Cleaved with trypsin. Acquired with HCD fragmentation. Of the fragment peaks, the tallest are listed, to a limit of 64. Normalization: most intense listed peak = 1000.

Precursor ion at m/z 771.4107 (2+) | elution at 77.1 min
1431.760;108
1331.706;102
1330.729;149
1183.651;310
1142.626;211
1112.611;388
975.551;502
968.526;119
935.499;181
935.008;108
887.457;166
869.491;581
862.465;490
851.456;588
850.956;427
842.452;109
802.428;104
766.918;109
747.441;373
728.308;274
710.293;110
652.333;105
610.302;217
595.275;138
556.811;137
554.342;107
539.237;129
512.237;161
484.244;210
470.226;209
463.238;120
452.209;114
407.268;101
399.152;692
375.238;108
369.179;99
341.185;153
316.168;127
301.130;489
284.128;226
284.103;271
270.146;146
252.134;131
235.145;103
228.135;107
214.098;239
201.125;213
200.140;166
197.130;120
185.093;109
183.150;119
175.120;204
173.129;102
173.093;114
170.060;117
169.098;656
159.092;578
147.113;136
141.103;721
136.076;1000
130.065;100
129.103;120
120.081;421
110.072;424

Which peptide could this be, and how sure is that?
* WNVSSVPAFFFIK	0.99

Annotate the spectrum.
immonium F: 120.081
y1-H2O: 129.103
y1: 147.113
immonium W: 159.092
b2-NH3: 284.103
b2: 301.130
y3: 407.268
y4: 554.342
y7: 869.491
y10: 1142.626

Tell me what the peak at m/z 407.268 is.
The peak at m/z 407.268 is y3: the last 3 residues (FIK), charge 1+.